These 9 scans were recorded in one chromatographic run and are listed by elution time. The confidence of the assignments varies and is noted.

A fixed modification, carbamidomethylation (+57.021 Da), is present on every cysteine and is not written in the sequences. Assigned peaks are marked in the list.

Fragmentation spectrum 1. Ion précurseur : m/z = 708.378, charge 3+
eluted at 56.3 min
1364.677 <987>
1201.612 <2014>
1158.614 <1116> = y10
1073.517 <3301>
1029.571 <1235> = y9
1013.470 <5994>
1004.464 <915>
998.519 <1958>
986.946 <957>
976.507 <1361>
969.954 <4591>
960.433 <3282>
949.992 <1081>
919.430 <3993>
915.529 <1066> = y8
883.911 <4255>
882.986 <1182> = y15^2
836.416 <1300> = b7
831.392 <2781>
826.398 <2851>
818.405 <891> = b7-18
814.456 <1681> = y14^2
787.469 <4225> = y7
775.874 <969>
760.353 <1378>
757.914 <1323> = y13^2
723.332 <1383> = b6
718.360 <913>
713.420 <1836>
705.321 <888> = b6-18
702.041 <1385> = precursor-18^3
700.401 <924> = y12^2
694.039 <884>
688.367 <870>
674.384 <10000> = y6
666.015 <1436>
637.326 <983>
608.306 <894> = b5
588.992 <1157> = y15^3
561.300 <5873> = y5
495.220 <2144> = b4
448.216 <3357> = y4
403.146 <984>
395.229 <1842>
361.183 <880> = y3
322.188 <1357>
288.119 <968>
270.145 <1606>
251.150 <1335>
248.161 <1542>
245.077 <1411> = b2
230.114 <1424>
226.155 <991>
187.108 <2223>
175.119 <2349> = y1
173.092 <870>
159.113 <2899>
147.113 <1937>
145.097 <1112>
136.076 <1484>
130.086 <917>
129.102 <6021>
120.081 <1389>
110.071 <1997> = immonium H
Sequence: EDIHIDLKENQIIISGER picked at isotope +1 - 80%; EDIHIDLKENQLIISGER picked at isotope +1 - 20%

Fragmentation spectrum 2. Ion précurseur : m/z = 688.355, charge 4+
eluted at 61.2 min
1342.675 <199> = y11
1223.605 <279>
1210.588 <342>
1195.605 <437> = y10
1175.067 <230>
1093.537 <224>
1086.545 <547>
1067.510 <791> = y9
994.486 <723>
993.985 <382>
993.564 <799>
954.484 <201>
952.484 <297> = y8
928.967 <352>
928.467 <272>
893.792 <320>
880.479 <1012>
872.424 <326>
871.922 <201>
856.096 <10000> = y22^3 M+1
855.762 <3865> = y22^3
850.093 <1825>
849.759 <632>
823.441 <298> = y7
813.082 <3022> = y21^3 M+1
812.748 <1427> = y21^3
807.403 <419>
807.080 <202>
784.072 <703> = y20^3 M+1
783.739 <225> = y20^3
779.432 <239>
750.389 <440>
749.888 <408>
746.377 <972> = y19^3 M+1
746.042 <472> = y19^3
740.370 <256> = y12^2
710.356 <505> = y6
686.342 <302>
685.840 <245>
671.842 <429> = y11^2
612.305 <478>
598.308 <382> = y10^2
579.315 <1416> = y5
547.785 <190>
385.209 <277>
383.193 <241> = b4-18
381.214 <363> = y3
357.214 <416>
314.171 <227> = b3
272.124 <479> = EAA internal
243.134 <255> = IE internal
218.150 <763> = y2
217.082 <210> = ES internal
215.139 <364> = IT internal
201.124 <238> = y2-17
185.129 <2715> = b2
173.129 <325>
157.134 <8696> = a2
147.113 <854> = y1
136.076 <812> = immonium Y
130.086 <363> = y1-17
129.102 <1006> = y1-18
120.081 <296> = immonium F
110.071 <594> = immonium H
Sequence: AIESITLDREAAHFKDEIMPTYAK picked at isotope +1 - 99%
Formula: C122H193N31O39S; Matched intensity: 78%; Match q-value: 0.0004; Stretches of unproven order: A1-I2, T6-A12, P20-T21

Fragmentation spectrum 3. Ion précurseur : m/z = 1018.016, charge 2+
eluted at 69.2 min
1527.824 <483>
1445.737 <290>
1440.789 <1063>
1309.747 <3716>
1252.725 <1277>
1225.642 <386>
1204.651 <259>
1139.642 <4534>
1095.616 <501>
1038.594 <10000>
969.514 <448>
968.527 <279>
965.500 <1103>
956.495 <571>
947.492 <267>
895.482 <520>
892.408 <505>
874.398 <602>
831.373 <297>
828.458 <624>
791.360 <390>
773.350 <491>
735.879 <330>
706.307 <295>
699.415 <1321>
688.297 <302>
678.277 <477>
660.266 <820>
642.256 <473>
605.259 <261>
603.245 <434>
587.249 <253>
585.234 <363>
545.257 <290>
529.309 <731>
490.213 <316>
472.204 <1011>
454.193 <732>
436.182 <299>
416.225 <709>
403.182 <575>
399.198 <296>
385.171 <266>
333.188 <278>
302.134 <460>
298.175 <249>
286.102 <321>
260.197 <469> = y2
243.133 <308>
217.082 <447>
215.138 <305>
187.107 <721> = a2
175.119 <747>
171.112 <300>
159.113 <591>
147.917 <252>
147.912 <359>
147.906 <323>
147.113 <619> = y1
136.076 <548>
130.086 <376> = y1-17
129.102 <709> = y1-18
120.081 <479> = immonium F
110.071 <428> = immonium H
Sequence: DVTTFHESELSAVDEILK picked at isotope +2 - 25%

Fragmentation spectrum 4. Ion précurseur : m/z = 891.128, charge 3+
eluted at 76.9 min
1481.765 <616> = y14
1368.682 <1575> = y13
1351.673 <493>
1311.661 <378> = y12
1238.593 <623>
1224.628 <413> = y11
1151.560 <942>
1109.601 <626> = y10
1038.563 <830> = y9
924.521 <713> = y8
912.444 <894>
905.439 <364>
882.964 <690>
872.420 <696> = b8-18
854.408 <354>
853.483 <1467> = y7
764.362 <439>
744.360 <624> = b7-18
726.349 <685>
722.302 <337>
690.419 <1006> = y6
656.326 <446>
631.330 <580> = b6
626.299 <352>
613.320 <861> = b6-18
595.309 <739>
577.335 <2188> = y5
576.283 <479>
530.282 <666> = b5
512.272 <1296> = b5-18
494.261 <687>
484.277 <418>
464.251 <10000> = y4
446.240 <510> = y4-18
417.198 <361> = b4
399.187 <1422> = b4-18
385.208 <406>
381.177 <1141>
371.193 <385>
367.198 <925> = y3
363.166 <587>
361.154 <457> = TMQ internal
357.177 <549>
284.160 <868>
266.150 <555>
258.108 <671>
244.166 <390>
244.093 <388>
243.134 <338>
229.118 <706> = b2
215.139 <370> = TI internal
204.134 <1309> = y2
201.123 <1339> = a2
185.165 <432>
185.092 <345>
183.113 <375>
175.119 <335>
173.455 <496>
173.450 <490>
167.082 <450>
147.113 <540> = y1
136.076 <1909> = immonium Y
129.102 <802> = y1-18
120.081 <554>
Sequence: EVSTITMQP(+15.99)SVLGSDANAYLLPYGK picked at isotope +1 - 65%; EVSTITM(+15.99)QPSVLGSDANAYLLPYGK picked at isotope +1 - 25%

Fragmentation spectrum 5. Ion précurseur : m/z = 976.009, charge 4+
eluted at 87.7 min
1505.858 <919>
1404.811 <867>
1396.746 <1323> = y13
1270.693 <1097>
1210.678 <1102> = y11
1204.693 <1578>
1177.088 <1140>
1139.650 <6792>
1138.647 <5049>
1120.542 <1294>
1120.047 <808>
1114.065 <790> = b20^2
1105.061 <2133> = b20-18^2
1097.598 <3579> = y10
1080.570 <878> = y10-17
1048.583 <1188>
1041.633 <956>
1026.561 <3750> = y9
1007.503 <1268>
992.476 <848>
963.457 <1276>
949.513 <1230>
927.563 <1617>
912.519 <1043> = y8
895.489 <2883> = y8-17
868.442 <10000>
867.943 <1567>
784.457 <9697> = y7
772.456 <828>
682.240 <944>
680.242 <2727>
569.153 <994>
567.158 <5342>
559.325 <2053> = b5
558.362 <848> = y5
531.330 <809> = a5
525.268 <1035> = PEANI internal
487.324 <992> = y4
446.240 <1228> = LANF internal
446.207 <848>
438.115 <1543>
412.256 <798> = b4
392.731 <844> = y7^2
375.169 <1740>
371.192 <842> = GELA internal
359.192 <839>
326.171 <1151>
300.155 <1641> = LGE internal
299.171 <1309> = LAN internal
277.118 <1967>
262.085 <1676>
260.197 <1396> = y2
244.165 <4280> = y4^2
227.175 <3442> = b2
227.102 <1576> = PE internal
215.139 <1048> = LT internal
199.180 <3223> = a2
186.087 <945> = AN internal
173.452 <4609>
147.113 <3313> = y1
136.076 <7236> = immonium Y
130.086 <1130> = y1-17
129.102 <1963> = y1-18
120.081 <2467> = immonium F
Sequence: ILANFPENLTAEQKVNDDLTYLGELANQPEANIIK picked at isotope +2 - 85%
Formula: C173H276N44O58; Matched intensity: 53%; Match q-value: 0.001; Stretches of unproven order: A3-N4, P6-T20, Y21-L22, G23-E24, P29-E30, N32-I33

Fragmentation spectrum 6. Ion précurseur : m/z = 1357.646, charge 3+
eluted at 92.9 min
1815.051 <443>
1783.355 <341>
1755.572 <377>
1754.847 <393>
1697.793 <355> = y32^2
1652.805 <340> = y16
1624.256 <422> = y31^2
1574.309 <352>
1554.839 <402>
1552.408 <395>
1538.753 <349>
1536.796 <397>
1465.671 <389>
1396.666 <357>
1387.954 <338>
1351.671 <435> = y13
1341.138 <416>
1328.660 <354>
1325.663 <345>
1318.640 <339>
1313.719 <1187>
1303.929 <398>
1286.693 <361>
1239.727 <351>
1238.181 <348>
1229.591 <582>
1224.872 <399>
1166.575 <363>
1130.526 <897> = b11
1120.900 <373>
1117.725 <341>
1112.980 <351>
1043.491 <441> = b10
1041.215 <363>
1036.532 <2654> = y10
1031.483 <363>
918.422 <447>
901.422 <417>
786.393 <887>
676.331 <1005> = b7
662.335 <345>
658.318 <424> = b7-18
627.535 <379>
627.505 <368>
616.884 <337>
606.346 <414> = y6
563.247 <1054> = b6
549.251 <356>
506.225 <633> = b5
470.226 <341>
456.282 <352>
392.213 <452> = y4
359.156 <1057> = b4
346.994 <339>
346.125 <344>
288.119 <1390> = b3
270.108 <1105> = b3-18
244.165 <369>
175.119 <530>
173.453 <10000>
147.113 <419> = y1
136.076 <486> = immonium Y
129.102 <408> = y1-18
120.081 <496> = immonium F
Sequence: DTAAFGIFGYSFLEENGDKINGASVDSVEPAFDTISSAK picked at isotope +1 - 60%; DTAAFGIFGYSFLEENGDKIN(+0.98)GASVDSVEPAFDTISSAK - 15%; DTAAFGIFGYSFLEEN(+0.98)GDKINGASVDSVEPAFDTISSAK - 15%

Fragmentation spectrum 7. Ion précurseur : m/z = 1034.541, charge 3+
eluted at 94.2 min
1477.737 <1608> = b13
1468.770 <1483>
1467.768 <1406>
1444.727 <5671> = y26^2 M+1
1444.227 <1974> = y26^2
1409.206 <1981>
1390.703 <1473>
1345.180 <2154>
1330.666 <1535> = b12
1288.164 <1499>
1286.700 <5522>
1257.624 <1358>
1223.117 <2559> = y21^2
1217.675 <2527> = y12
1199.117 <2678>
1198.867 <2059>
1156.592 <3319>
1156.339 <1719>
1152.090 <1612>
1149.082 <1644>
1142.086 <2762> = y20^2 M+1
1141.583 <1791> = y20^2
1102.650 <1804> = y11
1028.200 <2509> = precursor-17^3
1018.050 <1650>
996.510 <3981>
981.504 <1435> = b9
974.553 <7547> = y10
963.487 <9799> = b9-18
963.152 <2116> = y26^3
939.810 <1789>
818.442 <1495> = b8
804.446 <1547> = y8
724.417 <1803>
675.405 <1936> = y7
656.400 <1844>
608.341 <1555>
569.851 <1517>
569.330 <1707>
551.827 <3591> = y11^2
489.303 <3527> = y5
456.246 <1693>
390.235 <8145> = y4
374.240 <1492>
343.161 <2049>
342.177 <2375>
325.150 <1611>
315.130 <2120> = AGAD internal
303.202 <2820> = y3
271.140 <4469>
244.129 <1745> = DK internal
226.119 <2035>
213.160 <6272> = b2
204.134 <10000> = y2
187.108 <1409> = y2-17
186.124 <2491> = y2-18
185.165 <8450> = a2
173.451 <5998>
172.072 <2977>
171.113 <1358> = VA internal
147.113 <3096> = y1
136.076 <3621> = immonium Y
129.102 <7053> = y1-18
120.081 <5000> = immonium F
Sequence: IVAGADKYYTTFFYELDKGLESVVSVGK picked at isotope +2 - 99%
Formula: C145H219N31O44; Matched intensity: 63%; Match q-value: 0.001; Stretches of unproven order: I1-V2, A3-K7, T10-F12, Y14-L16, G19-L20, S22-V23

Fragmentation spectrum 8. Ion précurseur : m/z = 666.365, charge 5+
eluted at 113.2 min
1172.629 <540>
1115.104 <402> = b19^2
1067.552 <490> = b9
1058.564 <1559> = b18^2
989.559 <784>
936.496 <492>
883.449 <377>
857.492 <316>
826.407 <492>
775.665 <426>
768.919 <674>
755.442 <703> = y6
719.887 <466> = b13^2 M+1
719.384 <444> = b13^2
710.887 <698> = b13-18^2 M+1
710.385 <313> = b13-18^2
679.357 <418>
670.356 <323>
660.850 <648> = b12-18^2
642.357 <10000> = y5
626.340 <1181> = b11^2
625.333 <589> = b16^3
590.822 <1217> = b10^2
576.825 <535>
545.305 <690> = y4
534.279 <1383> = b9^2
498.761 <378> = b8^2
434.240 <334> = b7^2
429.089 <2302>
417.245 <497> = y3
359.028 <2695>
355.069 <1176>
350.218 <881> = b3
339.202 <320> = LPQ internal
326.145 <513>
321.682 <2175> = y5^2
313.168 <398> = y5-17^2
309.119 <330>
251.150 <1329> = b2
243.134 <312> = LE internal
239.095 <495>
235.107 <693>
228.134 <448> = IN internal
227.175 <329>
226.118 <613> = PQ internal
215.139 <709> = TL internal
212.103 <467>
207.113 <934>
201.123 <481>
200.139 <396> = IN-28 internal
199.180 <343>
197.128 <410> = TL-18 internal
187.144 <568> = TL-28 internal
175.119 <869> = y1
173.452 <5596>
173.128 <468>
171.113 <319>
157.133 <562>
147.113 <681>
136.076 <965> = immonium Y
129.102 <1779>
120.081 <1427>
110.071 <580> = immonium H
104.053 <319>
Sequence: LHVKPYEEALASVLWHLEINQTLPQLER picked at isotope +1 - 95%
Formula: C153H240N40O43; Matched intensity: 55%; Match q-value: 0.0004; Stretches of unproven order: L1-H2, K4-E7, S12-V13, L14-H16, L17-E18, N20-T22, L26-E27

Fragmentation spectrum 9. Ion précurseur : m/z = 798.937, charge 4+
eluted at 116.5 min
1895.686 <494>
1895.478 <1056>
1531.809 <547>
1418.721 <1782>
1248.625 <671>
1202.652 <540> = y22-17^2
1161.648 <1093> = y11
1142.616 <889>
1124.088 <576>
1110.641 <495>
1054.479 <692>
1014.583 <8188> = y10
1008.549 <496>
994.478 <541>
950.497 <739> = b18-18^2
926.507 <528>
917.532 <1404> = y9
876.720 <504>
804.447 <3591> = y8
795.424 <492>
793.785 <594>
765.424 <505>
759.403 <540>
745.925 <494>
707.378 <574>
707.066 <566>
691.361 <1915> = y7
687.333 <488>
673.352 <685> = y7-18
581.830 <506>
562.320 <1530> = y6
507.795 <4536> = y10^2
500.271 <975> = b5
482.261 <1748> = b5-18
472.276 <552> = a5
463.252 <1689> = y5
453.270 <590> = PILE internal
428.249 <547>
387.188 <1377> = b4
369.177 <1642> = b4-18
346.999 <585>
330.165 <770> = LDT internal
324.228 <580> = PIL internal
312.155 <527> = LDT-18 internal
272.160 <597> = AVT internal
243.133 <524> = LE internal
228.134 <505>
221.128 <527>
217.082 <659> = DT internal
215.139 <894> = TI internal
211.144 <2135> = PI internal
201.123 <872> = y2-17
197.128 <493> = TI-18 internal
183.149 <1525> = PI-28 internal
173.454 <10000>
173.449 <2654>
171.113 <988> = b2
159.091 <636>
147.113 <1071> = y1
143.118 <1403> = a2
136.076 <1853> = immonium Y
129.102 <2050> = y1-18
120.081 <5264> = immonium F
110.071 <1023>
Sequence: GLDTIAVTGNVLRDYLTDLFPILEVGTSAK picked at isotope +1 - 85%
Formula: C144H235N35O46; Matched intensity: 64%; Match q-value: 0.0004; Stretches of unproven order: G1-L2, D3-T4, A6-L19, G26-A29

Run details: The study covers Sulfurospirillum multivorans and Sulfurospirillum cavolei NBRC 109482. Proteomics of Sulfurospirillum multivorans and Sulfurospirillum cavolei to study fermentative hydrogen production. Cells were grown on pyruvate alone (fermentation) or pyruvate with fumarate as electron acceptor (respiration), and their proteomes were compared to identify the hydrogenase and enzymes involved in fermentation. Sample conditions: material: cells; extract: crude extract, short SDS gel cleanup. Digestion protease: trypsin. Data were collected with HCD fragmentation on Orbitrap Fusion.